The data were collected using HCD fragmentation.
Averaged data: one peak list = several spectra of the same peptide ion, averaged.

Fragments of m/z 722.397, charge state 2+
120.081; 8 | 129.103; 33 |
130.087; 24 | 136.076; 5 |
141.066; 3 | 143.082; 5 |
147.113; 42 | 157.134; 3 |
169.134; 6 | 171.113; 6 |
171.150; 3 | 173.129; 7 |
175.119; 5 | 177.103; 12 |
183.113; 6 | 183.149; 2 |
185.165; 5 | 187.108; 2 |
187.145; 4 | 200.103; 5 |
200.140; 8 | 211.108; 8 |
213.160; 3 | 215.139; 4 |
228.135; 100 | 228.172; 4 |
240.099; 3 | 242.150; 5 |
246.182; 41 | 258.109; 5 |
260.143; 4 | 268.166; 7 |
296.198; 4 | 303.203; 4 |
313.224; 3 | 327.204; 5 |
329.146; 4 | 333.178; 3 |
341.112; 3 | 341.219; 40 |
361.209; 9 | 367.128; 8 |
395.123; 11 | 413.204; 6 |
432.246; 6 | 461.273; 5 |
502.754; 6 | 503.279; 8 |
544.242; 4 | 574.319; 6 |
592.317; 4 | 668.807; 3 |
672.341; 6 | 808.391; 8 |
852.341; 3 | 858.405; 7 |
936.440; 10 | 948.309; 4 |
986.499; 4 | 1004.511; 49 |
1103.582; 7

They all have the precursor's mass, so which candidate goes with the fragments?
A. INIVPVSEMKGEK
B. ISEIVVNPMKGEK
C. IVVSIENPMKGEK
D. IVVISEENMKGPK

A - INIVPVSEMKGEK.

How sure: 99%
Peaks accounted for: 129.103 y1-H2O, 130.087 y1-NH3, 147.113 y1, 185.165 IV-CO internal, 187.108 VS internal, 200.140 a2, 211.108 b2-NH3, 213.160 IV internal, 228.135 b2, 260.143 MK internal, 296.198 VPV internal, 313.224 a3, 327.204 NIV internal, 333.178 y3, 341.219 b3, 413.204 PVSE internal, 461.273 y4, 502.754 y9 2+, 544.242 PVSEM internal, 592.317 y5, 672.341 PVSEMK internal, 808.391 y7, 986.499 y9-H2O, 1004.511 y9, 1103.582 y10